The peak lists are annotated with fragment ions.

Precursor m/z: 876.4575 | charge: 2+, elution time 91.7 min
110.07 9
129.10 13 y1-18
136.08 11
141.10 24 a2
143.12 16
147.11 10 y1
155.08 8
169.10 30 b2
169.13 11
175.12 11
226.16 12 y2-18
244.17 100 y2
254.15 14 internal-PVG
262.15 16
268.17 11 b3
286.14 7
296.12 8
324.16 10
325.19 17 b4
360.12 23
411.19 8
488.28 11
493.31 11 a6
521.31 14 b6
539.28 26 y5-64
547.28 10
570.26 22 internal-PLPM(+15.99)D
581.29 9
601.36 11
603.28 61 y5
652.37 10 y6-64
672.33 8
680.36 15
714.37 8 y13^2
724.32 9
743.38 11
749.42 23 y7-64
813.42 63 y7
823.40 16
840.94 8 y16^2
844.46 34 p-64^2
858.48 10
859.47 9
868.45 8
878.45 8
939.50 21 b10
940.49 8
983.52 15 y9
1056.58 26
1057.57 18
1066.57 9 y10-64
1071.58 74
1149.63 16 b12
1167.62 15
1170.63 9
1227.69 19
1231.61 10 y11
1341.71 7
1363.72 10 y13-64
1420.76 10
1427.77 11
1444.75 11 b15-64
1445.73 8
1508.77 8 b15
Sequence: APVGPVTM(+15.99)GLPLPM(+15.99)DPK
Certainty: 99%
Mods: oxidation on M8 and oxidation on M14
Elemental formula: C78H130N18O23S2
Error: +0.4 ppm
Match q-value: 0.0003
Measured neutral mass: 1750.900 Da
Residues whose order the peaks leave open: P5-V6, T7-M8, G9-L10, P11-L12, P13-D15

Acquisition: The digestion used trypsin. Fragmentation | HCD.